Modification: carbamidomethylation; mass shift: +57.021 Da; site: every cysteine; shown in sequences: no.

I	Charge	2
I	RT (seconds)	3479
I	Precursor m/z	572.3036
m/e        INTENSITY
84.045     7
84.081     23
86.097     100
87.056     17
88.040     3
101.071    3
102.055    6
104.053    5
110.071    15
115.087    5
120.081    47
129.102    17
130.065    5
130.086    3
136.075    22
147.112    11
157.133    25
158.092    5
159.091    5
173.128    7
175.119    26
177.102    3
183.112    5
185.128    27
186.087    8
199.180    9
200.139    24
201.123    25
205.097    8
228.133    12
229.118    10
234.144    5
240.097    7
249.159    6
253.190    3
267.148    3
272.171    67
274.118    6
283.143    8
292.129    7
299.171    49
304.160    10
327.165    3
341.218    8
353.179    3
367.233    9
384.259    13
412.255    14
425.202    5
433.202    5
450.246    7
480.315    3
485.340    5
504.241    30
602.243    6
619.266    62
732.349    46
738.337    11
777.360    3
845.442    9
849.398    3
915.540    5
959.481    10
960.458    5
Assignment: LANLIN[Deamidated]AEER 99%
Formula: C48H82N14O18
Share of listed intensity explained: 60%
Bond coverage: 8 of 9
Protein: DNA mismatch repair protein Msh6 (MSH6, P52701)
Location: 1015-1024
Order not shown by the fragments: L1-A2
Explained peaks: 86.097 (immonium L/I), 619.266 (y5), 299.171 (b3), 732.349 (y6), 504.241 (y4), 185.128 (b2), 175.119 (y1), 201.123 (int. IN[Deamidated]-CO), 157.133 (a2), 200.139 (int. NL-CO), 87.056 (immonium N), 412.255 (b4), 384.259 (a4), 228.133 (int. NL), 959.481 (y8), 304.160 (y2), 229.118 (int. IN[Deamidated]), 845.442 (y7), 186.087 (int. AN), 341.218 (int. NLI), 84.045 (immonium E-H2O), 102.055 (immonium E), 602.243 (y5-NH3), 433.202 (y3), 158.092 (y1-NH3)

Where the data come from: Species of origin: Homo sapiens. Proteolysis: trypsin. Note that fragmentation was by HCD.